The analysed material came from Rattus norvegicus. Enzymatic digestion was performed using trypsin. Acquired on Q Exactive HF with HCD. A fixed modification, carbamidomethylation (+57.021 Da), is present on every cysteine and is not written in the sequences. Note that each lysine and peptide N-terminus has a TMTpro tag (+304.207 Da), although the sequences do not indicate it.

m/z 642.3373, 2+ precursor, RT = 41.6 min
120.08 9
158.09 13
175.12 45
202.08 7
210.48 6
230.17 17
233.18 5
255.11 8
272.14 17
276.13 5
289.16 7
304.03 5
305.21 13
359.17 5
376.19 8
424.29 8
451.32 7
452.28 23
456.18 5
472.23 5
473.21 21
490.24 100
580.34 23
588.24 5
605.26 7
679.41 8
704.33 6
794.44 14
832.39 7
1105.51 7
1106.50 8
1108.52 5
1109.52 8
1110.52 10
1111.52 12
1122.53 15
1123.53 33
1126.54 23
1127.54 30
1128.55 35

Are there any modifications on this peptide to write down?
No, nothing to report.

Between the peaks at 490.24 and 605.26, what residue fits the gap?
A gap of 115.02 fits aspartate (D), residue mass 115.03.

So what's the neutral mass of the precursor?
1282.660 Da; that is (m/z − 1.00728) times 2.

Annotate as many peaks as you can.
F immonium	120.08
y1-NH3	158.09
y1	175.12
internal NS	202.08
y2-NH3	272.14
y2	289.16
tag ion	305.21
y3-NH3	359.17
y3	376.19
a1	424.29
b1	452.28
y4-H2O	472.23
y4-NH3	473.21
y4	490.24
b2	580.34
y5-NH3	588.24
y5	605.26
b3	679.41
y6	704.33
b4	794.44
y7	832.39

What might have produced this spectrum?
FQVDNSNR
Est. probability: 99%

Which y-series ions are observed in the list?
y1, y2, y3, y4, y5, y6 and y7.

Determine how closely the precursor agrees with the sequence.
The error is +0.8 ppm, given a calculated m/z of 642.3368.

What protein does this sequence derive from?
Murinoglobulin-1 (Mug1, Q03626), residues 1303 to 1310 (other genes whose proteins hold it: 1).

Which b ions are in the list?
b1, b2, b3 and b4.